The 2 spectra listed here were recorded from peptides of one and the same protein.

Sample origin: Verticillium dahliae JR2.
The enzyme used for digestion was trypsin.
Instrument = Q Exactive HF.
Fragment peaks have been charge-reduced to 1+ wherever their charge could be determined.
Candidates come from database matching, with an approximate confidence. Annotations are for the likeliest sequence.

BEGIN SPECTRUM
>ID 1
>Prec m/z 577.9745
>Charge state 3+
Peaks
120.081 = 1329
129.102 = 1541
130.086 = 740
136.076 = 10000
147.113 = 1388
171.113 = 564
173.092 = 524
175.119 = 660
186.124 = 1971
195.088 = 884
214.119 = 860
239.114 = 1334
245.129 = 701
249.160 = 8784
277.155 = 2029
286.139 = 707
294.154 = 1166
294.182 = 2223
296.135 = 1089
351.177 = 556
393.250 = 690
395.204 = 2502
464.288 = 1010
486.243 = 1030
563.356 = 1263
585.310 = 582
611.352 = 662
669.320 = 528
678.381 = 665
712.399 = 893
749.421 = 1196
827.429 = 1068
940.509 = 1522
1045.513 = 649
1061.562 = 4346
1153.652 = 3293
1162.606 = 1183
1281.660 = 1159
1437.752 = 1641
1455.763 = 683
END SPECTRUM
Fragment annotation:
  120.081 immonium F
  129.102 y1-H2O+
  130.086 y1-NH3+
  136.076 immonium Y
  147.113 y1+
  171.113 int. VA
  195.088 int. GH
  239.114 int. HT
  249.160 a2+
  277.155 b2+
  286.139 int. TPS
  294.154 int. VGH
  294.182 y2+
  296.135 int. GHT
  393.250 y3+
  395.204 int. VGHT
  464.288 y4+
  563.356 y5+
  678.381 y6+
  749.421 y7+
  1061.562 y10+
  1162.606 y11+
  1281.660 y12-H2O+
  1437.752 y14-H2O+
  1455.763 y14+
Suggested sequence: YIVGHTPSQADVAVFK
Probability: 0.99
Lower-ranked matches: none close

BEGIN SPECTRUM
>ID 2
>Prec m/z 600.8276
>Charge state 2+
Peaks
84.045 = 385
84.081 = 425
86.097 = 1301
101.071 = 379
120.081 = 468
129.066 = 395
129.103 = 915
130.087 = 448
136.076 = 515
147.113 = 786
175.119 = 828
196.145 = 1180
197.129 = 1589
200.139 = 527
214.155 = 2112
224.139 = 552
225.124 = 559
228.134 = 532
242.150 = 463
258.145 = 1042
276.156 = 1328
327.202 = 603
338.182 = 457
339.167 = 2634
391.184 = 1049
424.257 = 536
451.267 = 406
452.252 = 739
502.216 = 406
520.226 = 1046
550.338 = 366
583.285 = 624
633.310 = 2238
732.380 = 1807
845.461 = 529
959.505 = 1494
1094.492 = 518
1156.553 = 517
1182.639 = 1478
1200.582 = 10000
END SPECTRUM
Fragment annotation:
  84.045 immonium E-H2O
  84.081 immonium K-NH3
  86.097 immonium L/I
  101.071 a1+
  129.103 y1-H2O+
  130.087 y1-NH3+
  147.113 y1+
  200.139 int. IN-CO
  214.155 a2+
  224.139 b2-H2O+
  225.124 b2-NH3+
  228.134 int. IN
  242.150 b2+
  258.145 y2-H2O+
  276.156 y2+
  327.202 int. NLV
  338.182 b3-H2O+
  339.167 b3-NH3+
  391.184 y3+
  451.267 b4-H2O+
  452.252 b4-NH3+
  502.216 y4-H2O+
  520.226 y4+
  550.338 b5-H2O+
  633.310 y5+
  732.380 y6+
  845.461 y7+
  959.505 y8+
Suggested sequence: QINLVIEDEK
Probability: 0.99
Lower-ranked matches: none close

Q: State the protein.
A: Elongation factor 1-beta (BJF96_g4821, A0A2J8CWZ0).

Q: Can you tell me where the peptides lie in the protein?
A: YIVGHTPSQADVAVFK (24-39), QINLVIEDEK (192-201).

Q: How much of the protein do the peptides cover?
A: Coverage by residue: 26 of 229 (11%).